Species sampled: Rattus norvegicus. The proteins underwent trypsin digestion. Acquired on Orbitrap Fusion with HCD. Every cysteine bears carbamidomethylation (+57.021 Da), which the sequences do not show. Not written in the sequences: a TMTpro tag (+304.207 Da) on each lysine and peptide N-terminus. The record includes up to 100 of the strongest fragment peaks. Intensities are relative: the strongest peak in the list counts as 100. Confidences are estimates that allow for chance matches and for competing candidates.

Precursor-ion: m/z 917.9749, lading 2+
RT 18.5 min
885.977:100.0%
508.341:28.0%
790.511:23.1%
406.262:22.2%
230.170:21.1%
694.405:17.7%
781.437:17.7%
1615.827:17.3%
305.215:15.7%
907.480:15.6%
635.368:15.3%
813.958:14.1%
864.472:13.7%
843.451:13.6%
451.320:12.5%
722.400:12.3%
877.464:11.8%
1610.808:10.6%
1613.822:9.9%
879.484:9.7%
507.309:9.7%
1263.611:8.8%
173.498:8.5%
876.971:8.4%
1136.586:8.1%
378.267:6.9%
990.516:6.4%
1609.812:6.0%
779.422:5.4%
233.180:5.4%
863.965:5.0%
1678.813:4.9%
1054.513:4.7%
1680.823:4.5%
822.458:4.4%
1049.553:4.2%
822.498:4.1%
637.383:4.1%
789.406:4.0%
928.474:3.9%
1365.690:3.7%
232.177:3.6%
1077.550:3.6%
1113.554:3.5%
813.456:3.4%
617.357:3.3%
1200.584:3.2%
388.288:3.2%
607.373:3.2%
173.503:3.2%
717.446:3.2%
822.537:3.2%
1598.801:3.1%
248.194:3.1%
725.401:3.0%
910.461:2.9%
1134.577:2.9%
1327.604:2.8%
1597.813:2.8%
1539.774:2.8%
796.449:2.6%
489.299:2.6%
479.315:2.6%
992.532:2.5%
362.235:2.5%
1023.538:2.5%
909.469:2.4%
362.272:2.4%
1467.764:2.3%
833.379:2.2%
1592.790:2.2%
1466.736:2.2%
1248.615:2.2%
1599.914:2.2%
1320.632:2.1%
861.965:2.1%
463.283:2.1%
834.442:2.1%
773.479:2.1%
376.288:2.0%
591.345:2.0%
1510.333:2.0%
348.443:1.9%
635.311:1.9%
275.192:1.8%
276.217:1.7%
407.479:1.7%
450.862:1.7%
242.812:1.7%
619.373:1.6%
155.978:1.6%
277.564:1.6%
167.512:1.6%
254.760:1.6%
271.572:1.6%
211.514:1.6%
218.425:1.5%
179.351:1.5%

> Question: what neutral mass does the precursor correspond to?
Computed: 1833.935 Da. Method: (m/z − 1.00728) × 2.

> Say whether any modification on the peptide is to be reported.
Yes. Modification entry: oxidation on M7.

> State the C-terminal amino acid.
K, lysine.

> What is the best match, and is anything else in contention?
TTQSGQM[+15.9949]SGEGK
Probability correct: 99%

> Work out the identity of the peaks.
y1 +K = 451.320; y2 +G = 508.341; y3 +E = 637.383; y4 +G = 694.405; y5 +S = 781.437; y6 +M[+15.9949] = 928.474; y8 +GQ = 1113.554; y9 +S = 1200.584; b1 +T = 406.262; b2 +T = 507.309; b3 +Q = 635.368; b4 +S = 722.400; b5 +G = 779.422; b6 +Q = 907.480; b7 +M[+15.9949] = 1054.513; b10 +SGE = 1327.604; y3-H2O = 619.373; y6-CH4SO = 864.472; y6-H2O = 910.461; y7-CH4SO = 992.532; y8-CH4SO = 1049.553; y9-CH4SO = 1136.586; y11-CH4SO = 1365.690; b2-H2O = 489.299; b3-H2O = 617.357; b7-CH4SO = 990.516; b8-CH4SO = 1077.550; b9-CH4SO = 1134.577; b10-CH4SO = 1263.611; b11-CH4SO = 1320.632; a1 = 378.267; a2 = 479.315; a3 = 607.373; a6 = 879.484; prec-CH4SO(2+) = 885.977; prec-NH3(2+) = 909.469; whole tag = 305.215

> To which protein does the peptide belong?
Cleavage and polyadenylation specificity factor subunit 6 (Cpsf6, A6IGS9), residues 174 to 185.

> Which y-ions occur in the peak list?
y1, y2, y3, y4, y5, y6, y8 and y9.